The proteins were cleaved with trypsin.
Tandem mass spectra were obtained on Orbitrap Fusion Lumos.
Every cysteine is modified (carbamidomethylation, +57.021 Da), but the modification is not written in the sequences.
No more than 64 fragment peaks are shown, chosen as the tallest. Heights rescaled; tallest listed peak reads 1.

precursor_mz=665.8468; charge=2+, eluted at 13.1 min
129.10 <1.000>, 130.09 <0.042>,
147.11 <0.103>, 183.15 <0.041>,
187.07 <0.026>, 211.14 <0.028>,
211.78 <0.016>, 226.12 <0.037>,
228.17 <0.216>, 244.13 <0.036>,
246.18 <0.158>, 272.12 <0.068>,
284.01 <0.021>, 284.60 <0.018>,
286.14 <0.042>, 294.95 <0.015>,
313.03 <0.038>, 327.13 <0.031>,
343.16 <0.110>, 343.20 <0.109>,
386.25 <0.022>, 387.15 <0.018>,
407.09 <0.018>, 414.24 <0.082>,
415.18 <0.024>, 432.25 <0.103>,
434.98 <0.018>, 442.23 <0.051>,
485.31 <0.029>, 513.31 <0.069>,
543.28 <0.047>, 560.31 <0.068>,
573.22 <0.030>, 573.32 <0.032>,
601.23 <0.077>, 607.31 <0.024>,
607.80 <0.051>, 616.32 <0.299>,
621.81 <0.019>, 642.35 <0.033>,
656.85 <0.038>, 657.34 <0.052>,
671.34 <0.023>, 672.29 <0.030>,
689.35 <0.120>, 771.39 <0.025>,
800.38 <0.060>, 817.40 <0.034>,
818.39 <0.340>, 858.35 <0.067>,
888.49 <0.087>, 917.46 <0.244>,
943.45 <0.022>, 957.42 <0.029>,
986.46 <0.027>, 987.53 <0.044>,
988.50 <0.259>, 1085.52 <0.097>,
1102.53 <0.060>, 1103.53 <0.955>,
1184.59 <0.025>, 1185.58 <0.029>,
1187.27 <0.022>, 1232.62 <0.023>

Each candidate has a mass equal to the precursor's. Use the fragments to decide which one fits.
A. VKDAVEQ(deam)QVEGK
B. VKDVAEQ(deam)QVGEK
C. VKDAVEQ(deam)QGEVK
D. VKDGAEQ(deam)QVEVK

VKDAVEQ(deam)QGEVK (C).

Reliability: 0.99
Peak annotations: 147.11 y1; 246.18 y2; 432.25 y4; 560.31 y5; 689.35 y6; 818.39 y7; 917.46 y8; 988.50 y9; 1103.53 y10; 616.32 y11++; 228.17 b2; 343.20 b3; 414.24 b4; 513.31 b5; 642.35 b6; 771.39 b7; 1085.52 b10; 1184.59 b11; 129.10 y1-H2O; 130.09 y1-NH3; 543.28 y5-NH3; 671.34 y6-H2O; 800.38 y7-H2O; 607.31 y11-H2O++; 607.80 y11-NH3++; 211.14 b2-NH3; 485.31 a5; 187.07 int(DA); 244.13 int(KD); 286.14 int(DAV); 387.15 int(EQ(deam)Q); 415.18 int(DAVE)